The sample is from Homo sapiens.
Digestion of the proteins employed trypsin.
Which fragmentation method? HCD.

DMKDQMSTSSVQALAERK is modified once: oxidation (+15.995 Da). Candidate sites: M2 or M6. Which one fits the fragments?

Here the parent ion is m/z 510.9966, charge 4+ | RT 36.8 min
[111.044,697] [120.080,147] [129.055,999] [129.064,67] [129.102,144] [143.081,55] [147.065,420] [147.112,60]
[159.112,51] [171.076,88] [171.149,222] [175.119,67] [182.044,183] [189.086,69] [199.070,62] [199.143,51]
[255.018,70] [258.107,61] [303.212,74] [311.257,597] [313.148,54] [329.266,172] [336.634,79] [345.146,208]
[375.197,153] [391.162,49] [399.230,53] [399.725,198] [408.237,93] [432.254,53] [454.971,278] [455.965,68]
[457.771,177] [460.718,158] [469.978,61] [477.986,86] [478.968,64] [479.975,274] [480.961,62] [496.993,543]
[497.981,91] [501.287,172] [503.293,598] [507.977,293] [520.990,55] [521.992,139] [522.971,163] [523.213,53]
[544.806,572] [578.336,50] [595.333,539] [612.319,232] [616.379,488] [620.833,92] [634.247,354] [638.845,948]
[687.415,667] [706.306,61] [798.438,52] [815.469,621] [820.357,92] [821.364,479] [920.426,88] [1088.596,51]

M2 accounts for b3 at 391.162 and b5 at 634.247, which M6 cannot do. Modification site M2, peptide DM[Oxidation]KDQMSTSSVQALAERK.

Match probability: 0.95
Ion assignments: y1 at 147.11 | y2 at 303.21 | y3 at 432.25 | y4 at 503.29 | y5 at 616.38 | y6 at 687.42 | y7 at 815.47 | y7^2 at 408.24 | y8^2 at 457.77 | y9^2 at 501.29 | y10 at 1088.60 | y10^2 at 544.81 | y11^2 at 595.33 | y12^2 at 638.85 | b3 at 391.16 | b5 at 634.25 | y1-18 at 129.10 | y7-17 at 798.44 | y7-18^2 at 399.23 | y7-17^2 at 399.73 | b2-64 at 199.07 | internal-ST-18 at 171.08 | internal-ST at 189.09